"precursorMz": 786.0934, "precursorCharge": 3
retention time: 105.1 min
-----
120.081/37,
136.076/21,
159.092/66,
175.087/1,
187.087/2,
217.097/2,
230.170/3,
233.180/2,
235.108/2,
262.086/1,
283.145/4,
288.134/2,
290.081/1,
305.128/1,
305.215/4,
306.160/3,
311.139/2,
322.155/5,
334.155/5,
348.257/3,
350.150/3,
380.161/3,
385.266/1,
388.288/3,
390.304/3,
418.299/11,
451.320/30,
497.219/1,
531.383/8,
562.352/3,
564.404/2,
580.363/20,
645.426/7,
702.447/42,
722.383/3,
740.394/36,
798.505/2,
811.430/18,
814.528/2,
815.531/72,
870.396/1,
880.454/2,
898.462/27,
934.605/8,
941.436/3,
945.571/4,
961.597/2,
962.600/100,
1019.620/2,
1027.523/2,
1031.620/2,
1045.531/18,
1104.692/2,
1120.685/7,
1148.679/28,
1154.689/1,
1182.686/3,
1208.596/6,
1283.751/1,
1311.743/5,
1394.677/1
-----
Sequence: (tmtpro)-ILNGLFWYFSAC(cam)EK(tmtpro) (99%)
Chemical formula: C100[13C]14H168N20[15N]4O27S
Calculated monoisotopic mass: 2355.2583 Da
Mass error: +0.0 ppm
Intensity explained: 94%
Bonds covered: 13 of 13
Organism: Rattus norvegicus
Precursor neutral mass: 2355.258 Da
Residues whose order the peaks leave open: none
Ions assigned:
120.081  Imm-F
136.076  Imm-Y
159.092  Imm-W
217.097  internal-FS-H2O
235.108  internal-FS
262.086  internal-C(cam)E-CO
283.145  internal-YF-CO
290.081  internal-C(cam)E
305.215  tag ion
306.160  internal-FW-CO
311.139  internal-YF
322.155  internal-WY-CO
334.155  internal-FW
350.150  internal-WY
390.304  a1+
418.299  b1+
451.320  y1+
497.219  internal-FWY
531.383  b2+
562.352  y2-H2O+
580.363  y2+
645.426  b3+
702.447  b4+
722.383  y3-H2O+
740.394  y3+
798.505  b5-NH3+
811.430  y4+
815.531  b5+
880.454  y5-H2O+
898.462  y5+
934.605  a6+
945.571  b6-NH3+
962.600  b6+
1027.523  y6-H2O+
1045.531  y6+
1120.685  a7+
1148.679  b7+
1208.596  y7+
1283.751  a8+
1311.743  b8+
1394.677  y8+

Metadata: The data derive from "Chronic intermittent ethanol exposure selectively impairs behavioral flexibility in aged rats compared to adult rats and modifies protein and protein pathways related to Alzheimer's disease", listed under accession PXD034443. Taxon: Rattus norvegicus. The sample: material: hippocampus; time: aged (70 weeks old at start); tmt mix: ethanol gavage and water gavage rats; fraction: 8. The proteins underwent trypsin digestion. The mass spectrometer used for acquisition was Q Exactive HF.